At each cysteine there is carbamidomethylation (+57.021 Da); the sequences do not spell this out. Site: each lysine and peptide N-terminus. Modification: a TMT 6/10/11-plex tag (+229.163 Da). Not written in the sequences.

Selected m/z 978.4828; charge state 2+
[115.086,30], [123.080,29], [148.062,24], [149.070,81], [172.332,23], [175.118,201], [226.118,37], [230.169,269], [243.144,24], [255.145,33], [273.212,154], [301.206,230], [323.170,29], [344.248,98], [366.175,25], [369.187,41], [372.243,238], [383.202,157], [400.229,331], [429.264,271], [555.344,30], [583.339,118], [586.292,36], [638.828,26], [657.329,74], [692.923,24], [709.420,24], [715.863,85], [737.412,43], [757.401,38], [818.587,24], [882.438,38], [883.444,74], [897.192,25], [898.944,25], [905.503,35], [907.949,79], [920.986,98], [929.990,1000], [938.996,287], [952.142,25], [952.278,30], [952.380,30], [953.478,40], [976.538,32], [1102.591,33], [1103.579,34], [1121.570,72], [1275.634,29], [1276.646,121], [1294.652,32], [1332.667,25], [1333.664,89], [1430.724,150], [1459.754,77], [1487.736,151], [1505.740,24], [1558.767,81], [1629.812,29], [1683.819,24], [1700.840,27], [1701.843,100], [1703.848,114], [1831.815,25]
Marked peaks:
y1 +R	175.118
y3 +PQ	400.229
y5 +GE	586.292
y6 +A	657.329
b1 +A	301.206
b2 +A	372.243
b3 +G	429.264
b5 +PG	583.339
b7 +PG	737.412
b9 +PA	905.503
b10 +A	976.538
y3-NH3	383.202
y9-H3PO4	882.438
y10-H3PO4	953.478
y12-H3PO4	1121.570
y14-H3PO4	1275.634
y15-H3PO4	1332.667
a1	273.212
a2	344.248
a5	555.344
a7	709.420
internal-AGP	226.118
internal-PGPA	323.170
whole tag	230.169
First choice: AAGPGPGPAAGS(+79.97)VAGEPQR, secure, 99%
Elemental formula: C77[13C]4H132N24[15N]O29P
Mass error: +2.3 ppm
Explained intensity: 44%
Bond coverage: 11 of 18
From protein: Uncharacterized protein (CHLRE_13g563006v5, A0A2K3CZ20)
Taxon: Chlamydomonas reinhardtii
Measured neutral mass: 1954.951 Da

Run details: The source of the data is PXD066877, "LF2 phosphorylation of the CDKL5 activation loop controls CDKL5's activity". Sample organism: Chlamydomonas reinhardtii. Flagella proteins separated by SDS-PAGE, in-gel trypsin digestion, TMT 6-plex labelling, high-pH reversed-phase fractionation (8 fractions) or Fe-NTA phosphopeptide enrichment; nanoLC C18 on Q Exactive Plus or Orbitrap Fusion. Sample details: method: TMT 6-plex, Q Exactive Plus. The digestion used trypsin. Fragmentation was carried out by HCD.